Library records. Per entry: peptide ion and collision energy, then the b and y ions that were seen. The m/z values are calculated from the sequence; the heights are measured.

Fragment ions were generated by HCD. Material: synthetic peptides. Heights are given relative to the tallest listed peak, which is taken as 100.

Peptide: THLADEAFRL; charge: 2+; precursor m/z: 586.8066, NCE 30
239.1139(100) (b2)
352.1979(43) (b3)
423.2350(5) (b4)
435.2714(2) (y3)
506.3085(7) (y4)
521.2593(4) (b9²⁺)
536.2827(32) (y9²⁺)
538.2620(4) (b5)
635.3511(15) (y5)
738.3417(2) (b7)
750.3781(16) (y6)
821.4152(65) (y7)
934.4993(89) (y8)

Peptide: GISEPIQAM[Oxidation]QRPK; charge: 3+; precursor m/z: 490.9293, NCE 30
147.1128(1) (y1)
171.1128(15) (b2)
244.1656(5) (y2)
258.1448(3) (b3)
400.2667(2) (y3)
437.7318(7) (y7²⁺)
494.2738(4) (y8²⁺)
528.3253(4) (y4)
542.8002(100) (y9²⁺)
607.3215(4) (y10²⁺)
650.8375(46) (y11²⁺)
675.3607(6) (y5)
746.3978(14) (y6)
874.4564(17) (y7)
987.5404(3) (y8)
1084.5931(7) (y9)

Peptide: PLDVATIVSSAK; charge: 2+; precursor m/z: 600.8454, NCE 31
147.1128(15) (y1)
211.1441(44) (b2)
218.1499(5) (y2)
305.1819(8) (y3)
326.1711(87) (b3)
392.2140(26) (y4)
425.2395(22) (b4)
491.2824(19) (y5)
496.2766(12) (b5)
597.3243(5) (b6)
604.3665(12) (y6)
705.4141(38) (y7)
710.4083(3) (b7)
776.4512(64) (y8)
875.5197(29) (y9)
990.5466(100) (y10)
1103.6306(34) (y11)

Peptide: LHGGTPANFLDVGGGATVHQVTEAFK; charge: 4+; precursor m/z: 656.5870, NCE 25
147.1128(4) (y1)
251.1503(2) (b2)
282.1505(3) (b6²⁺)
294.1812(2) (y2)
365.2183(3) (y3)
374.6905(9) (b8²⁺)
448.2247(33) (b9²⁺)
466.2408(9) (b5)
500.9317(2) (y15³⁺)
504.7667(6) (b10²⁺)
562.2802(18) (b11²⁺)
563.2936(5) (b6)
576.9687(2) (y17³⁺)
595.3086(3) (y5)
611.8144(3) (b12²⁺)
615.8275(2) (y11²⁺)
625.9915(2) (y18³⁺)
634.3307(8) (b7)
640.3251(3) (b13²⁺)
644.3383(6) (y12²⁺)
672.8489(24) (y13²⁺)
697.3466(5) (b15²⁺)
701.3597(100) (y14²⁺)
748.3737(34) (b8)
750.8939(31) (y15²⁺)
808.4073(93) (y16²⁺)
822.4356(3) (y7)
864.9494(23) (y17²⁺)
895.4421(24) (b9)
938.4836(6) (y18²⁺)
959.4945(5) (y8)
995.5051(2) (y19²⁺)
1008.5261(2) (b10)
1058.5629(1) (y9)
1123.5531(10) (b11)

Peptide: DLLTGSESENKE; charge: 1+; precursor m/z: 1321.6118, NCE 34
229.1183(65) (b2)
276.1554(35) (y2)
342.2024(51) (b3)
390.1983(60) (y3)
443.2500(42) (b4)
500.2715(14) (b5)
519.2409(21) (y4)
587.3035(19) (b6)
606.2729(100) (y5)
716.3461(18) (b7)
735.3156(25) (y6)
803.3781(12) (b8)
822.3476(29) (y7)
879.3690(60) (y8)
932.4207(9) (b9)
980.4167(51) (y9)
1046.4636(5) (b10)
1093.5007(24) (y10)
1174.5586(5) (b11)
1206.5848(17) (y11)

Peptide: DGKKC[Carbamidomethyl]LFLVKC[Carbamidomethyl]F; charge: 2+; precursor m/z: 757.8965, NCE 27
166.0863(7) (y1)
301.1506(8) (b3)
326.1169(100) (y2)
429.2456(14) (b4)
454.2119(75) (y3)
481.7600(7) (b8²⁺)
531.2943(8) (b9²⁺)
553.2803(21) (y4)
589.2762(7) (b5)
595.3417(26) (b10²⁺)
607.8248(4) (y9²⁺)
666.3643(22) (y5)
671.8723(7) (y10²⁺)
675.3571(82) (b11²⁺)
700.3831(73) (y11²⁺)
702.3604(15) (b6)
813.4327(14) (y6)
849.4287(18) (b7)
926.5168(5) (y7)
962.5128(29) (b8)
1061.5812(68) (b9)
1086.5475(20) (y8)
1189.6761(21) (b10)
1214.6425(10) (y9)

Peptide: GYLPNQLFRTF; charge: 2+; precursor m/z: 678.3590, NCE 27
166.0863(3) (y1)
221.0921(26) (b2)
267.1339(3) (y2)
334.1761(9) (b3)
423.2350(8) (y3)
511.7745(100) (y8²⁺)
568.3166(26) (y9²⁺)
570.3035(13) (y4)
673.3304(1) (b6)
683.3875(10) (y5)
811.4461(9) (y6)
925.4890(8) (y7)
1022.5418(82) (y8)
1089.5840(2) (b9)
1135.6259(4) (y9)

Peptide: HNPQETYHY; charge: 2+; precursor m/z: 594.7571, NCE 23
252.1091(100) (b2)
319.1401(14) (y2)
469.2061(2) (y7²⁺)
482.2034(3) (y3)
504.2201(60) (b8²⁺)
526.2276(14) (y8²⁺)
583.2511(5) (y4)
606.2631(5) (b5)
712.2937(2) (y5)
870.3741(14) (b7)
937.4050(90) (y7)
1051.4480(18) (y8)

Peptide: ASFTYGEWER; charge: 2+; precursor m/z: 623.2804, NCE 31
159.0764(10) (b2)
175.1190(15) (y1)
304.1616(5) (y2)
306.1448(3) (b3)
407.1925(10) (b4)
420.1878(5) (y6²⁺)
490.2408(20) (y3)
544.2458(1) (y8²⁺)
570.2559(1) (b5)
619.2834(9) (y4)
676.3049(97) (y5)
839.3682(100) (y6)
940.4159(85) (y7)
1087.4844(23) (y8)
1174.5164(4) (y9)

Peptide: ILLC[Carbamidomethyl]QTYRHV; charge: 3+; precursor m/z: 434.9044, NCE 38
118.0863(41) (y1)
227.1754(34) (b2)
255.1452(77) (y2)
411.2463(19) (y3)
482.2269(34) (y7²⁺)
574.3096(42) (y4)
675.3573(87) (y5)
803.4158(100) (y6)
963.4465(84) (y7)

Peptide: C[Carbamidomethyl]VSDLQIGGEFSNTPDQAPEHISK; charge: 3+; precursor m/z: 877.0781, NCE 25
234.1448(9) (y2)
260.1064(44) (b2)
347.1384(9) (b3)
462.1653(16) (b4)
561.2829(25) (y10²⁺)
575.2494(16) (b5)
611.8068(3) (y11²⁺)
703.3079(16) (b6)
710.3832(22) (y6)
781.4203(9) (y7)
785.8784(9) (y14²⁺)
816.3920(22) (b7)
878.9105(9) (y16²⁺)
907.4212(56) (y17²⁺)
909.4789(6) (y8)
963.9633(41) (y18²⁺)
1027.9926(25) (y19²⁺)
1059.4775(6) (b10)
1084.5345(12) (y20²⁺)
1121.5586(38) (y10)
1142.0480(19) (y21²⁺)
1185.5641(100) (y22²⁺)

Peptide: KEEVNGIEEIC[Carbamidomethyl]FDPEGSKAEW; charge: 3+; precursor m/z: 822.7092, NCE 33
205.0972(45) (y1)
258.1448(4) (b2)
334.1397(4) (y2)
385.7058(4) (b7²⁺)
387.1874(9) (b3)
450.2271(7) (b8²⁺)
452.2140(74) (y8²⁺)
486.2558(15) (b4)
509.7274(4) (y9²⁺)
514.7484(8) (b9²⁺)
533.2719(17) (y4)
571.2904(6) (b10²⁺)
583.2617(8) (y10²⁺)
600.2988(7) (b5)
620.3038(9) (y5)
657.3203(24) (b6)
677.3253(37) (y6)
770.4043(36) (b7)
806.3679(15) (y7)
899.4469(33) (b8)
903.4207(100) (y8)
1018.4476(15) (y9)
1028.4895(51) (b9)
1131.5151(2) (b20²⁺)
1141.5735(26) (b10)
1165.5160(7) (y10)
1301.6042(5) (b11)
1325.5466(6) (y11)

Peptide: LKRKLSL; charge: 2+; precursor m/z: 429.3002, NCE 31
132.1019(21) (y1)
219.1339(44) (y2)
242.1863(4) (b2)
263.6948(3) (b4²⁺)
320.2368(28) (b5²⁺)
363.7529(47) (b6²⁺)
372.7581(100) (y6²⁺)
398.2874(11) (b3)
460.3130(2) (y4)
526.3824(30) (b4)
616.4141(31) (y5)
639.4664(29) (b5)
726.4985(8) (b6)
744.5090(65) (y6)